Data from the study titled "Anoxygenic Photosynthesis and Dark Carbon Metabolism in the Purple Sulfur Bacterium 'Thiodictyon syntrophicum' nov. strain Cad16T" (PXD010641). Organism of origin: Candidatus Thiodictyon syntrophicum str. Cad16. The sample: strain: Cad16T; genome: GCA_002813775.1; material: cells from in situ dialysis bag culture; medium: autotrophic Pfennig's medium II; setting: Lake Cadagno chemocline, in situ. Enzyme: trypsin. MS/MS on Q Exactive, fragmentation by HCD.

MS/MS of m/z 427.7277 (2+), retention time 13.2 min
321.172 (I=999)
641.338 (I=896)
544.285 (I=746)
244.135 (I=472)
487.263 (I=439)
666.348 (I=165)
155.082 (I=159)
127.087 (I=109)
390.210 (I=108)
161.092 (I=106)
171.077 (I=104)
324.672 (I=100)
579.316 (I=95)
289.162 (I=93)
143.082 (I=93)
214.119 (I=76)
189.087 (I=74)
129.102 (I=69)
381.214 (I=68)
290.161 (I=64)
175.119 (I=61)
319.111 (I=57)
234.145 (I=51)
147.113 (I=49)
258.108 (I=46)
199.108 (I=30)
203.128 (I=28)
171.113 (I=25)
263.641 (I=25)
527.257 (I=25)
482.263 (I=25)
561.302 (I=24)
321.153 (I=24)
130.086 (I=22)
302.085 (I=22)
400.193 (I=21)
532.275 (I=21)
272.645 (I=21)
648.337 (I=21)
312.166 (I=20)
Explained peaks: 175.119 (y1 +R); 289.162 (y3 +GG); 390.210 (y4 +T); 487.263 (y5 +P); 244.135 (y5^2); 544.285 (y6 +G); 272.645 (y6^2); 641.338 (y7 +P); 321.172 (y7^2); 214.119 (b3 +GGV); 527.257 (y6-NH3); 263.641 (y6-H2O^2); 312.166 (y7-H2O^2); 127.087 (internal-PG-CO); 155.082 (internal-PG); 171.113 (internal-PT-CO); 199.108 (internal-PT)
Matches:
1. GGVPGPTGGR (confidence 0.99)
Chemical formula: C35H59N13O12
Calculated mass: 853.4406 Da
Intensity explained: 76%
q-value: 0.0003
Protein match: Large ribosomal subunit protein uL3 (rplC, A0A2K8UEY7)
Location: 194-203